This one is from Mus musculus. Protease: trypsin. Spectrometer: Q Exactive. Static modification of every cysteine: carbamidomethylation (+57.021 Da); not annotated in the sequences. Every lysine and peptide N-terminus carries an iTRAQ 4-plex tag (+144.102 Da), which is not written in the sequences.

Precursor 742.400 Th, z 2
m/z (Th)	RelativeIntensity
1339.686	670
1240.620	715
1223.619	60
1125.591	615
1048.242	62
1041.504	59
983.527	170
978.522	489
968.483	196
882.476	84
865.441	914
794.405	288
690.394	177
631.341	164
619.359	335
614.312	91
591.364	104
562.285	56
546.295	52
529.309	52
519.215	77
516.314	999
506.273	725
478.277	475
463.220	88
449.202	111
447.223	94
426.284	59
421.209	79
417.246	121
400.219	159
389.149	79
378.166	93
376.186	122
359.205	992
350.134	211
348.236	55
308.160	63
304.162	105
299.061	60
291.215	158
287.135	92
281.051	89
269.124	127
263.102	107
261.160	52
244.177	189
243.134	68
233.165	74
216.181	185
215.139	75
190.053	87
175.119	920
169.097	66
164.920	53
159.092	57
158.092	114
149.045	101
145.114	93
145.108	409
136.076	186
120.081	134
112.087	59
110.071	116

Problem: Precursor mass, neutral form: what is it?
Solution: A neutral mass of 1482.785 Da follows from (m/z − 1.00728) × 2.

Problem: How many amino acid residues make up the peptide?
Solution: 11 amino acid residues.

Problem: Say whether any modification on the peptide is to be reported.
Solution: No, nothing to report.

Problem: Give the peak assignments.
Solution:
imm(R-NH3): 112.09
imm(F): 120.08
imm(Y): 136.08
cleaved tag: 145.11
y1-NH3: 158.09
y1: 175.12
internal-LE-CO: 215.14
a1: 216.18
internal-FI-CO: 233.17
internal-LE: 243.13
b1: 244.18
internal-FI: 261.16
internal-DF: 263.10
y2-NH3: 287.14
y2: 304.16
internal-AYD: 350.13
b2: 359.21
internal-DFI: 376.19
internal-YDV: 378.17
y3-NH3: 400.22
y3: 417.25
internal-DFIA: 447.22
internal-AYDV: 449.20
internal-IAYD: 463.22
a3: 478.28
b3: 506.27
y4: 516.31
a4: 591.36
y5-NH3: 614.31
b4: 619.36
y5: 631.34
b5: 690.39
y6: 794.41
y7: 865.44
b7: 968.48
y8: 978.52
y9: 1125.59
y10: 1240.62

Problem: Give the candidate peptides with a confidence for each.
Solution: VDFIAYDVLER
Chance of being right: 99%
Not ruled out: none close

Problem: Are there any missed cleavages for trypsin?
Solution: None present.

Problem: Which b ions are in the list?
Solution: b1, b2, b3, b4, b5 and b7.

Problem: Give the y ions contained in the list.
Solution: y1, y2, y3, y4, y5, y6, y7, y8, y9 and y10.

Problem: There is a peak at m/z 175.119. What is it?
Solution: The identity of the m/z 175.119 peak is y1: the last residue (R), charge 1+.